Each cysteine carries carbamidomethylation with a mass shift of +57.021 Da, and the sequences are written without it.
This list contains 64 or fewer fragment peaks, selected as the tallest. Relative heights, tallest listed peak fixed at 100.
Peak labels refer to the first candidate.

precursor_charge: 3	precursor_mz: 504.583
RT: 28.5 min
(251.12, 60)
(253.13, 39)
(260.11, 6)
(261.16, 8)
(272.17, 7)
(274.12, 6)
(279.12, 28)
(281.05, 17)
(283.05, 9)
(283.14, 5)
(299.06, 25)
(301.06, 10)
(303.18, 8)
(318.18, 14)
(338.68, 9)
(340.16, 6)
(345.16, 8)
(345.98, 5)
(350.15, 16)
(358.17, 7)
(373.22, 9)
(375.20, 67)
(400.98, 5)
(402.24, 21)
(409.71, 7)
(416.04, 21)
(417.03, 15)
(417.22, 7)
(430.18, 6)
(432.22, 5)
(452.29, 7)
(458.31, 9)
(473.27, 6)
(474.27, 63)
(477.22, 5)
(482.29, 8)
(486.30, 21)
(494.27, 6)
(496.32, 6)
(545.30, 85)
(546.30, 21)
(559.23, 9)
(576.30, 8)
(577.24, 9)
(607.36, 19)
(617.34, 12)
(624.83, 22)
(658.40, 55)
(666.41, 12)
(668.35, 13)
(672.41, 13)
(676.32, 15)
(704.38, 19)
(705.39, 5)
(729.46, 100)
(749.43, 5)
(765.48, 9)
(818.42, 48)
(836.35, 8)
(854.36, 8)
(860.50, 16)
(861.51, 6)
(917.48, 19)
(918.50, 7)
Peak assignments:
y2: 261.16
y3: 318.18
y4: 375.20
y5: 474.27
y6: 545.30
y8: 818.42
y8^2: 409.71
y9: 917.48
b8: 854.36
y4-17: 358.17
y12-18^2: 624.83
b5-18: 430.18
b6-18: 577.24
b8-18: 836.35
internal-CLA: 345.16
Rank 1: GMGTTFVCLAVGGNK
Confidence: high, 99%
Close rivals: -
Modified residues: only the fixed ones; Formula: C64H106N18O20S2; Calculated monoisotopic mass: 1510.7272 Da; Precursor neutral mass: 1510.727 Da
Probably mixed in: FMALSLAVR (2+, m/z 504.29): b2 279.12, b3 350.15, y4 458.31, y7 729.46, y8 860.50

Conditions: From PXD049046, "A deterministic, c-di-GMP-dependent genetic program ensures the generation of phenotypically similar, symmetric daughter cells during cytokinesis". The sample originates from Myxococcus xanthus. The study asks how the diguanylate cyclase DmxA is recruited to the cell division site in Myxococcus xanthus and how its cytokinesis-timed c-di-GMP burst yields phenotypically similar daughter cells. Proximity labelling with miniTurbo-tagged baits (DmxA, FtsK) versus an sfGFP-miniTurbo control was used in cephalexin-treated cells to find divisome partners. Sample conditions: material: cells; treatment: biotin 100 µM and cephalexin 35 µg/ml; time: 4 h; medium: 1% CTT liquid medium; extract: streptavidin enrichment of biotinylated proteins, on-bead tryptic digest. The protein sample was treated with trypsin for digestion. Fragmentation by HCD; spectra measured on Orbitrap Exploris 480.